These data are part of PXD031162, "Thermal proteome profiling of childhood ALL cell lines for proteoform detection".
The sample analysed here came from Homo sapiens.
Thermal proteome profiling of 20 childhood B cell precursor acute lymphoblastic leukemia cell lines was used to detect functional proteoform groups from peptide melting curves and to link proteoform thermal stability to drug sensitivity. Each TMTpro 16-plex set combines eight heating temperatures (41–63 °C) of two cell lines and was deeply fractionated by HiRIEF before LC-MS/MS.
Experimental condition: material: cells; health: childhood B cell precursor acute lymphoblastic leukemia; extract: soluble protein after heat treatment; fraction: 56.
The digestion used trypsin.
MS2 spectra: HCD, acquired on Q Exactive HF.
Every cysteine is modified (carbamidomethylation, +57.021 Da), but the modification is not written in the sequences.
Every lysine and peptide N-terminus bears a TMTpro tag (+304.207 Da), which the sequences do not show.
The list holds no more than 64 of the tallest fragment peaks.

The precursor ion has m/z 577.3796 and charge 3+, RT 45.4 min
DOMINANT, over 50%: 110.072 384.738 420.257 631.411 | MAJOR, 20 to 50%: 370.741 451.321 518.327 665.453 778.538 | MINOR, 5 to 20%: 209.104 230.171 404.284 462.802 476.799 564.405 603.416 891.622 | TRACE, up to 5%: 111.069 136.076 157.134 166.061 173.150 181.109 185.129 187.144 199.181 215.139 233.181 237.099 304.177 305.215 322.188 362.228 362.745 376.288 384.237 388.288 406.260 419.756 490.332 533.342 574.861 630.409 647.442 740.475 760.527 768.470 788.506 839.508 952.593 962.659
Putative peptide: VNIHAIITLK
Assignment confidence: 99%
Other candidates: none
Modified residues: only the fixed ones | Elemental formula: C68[13C]14H142N16[15N]4O19 | Theoretical neutral mass: 1729.1111 Da | Matched intensity: 89% | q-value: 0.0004 | Source protein: Leucine-rich repeat-containing protein 40 (LRRC40, Q9H9A6) | Residues whose order the peaks leave open: none
What each peak is:
451.321	y1
564.405	y2
665.453	y3
778.538	y4
891.622	y5
962.659	y6
404.284	b1
518.327	b2
631.411	b3
768.470	b4
384.738	b4^2
839.508	b5
420.257	b5^2
952.593	b6
476.799	b6^2
533.342	b7^2
647.442	y3-H2O
760.527	y4-H2O
574.861	b8-H2O^2
376.288	a1
490.332	a2
603.416	a3
740.475	a4
157.134	int AI-CO
181.109	int HA-CO
185.129	int AI
187.144	int IT-CO
209.104	int HA
215.139	int IT
322.188	int IHA
110.072	immonium H
305.215	tag ion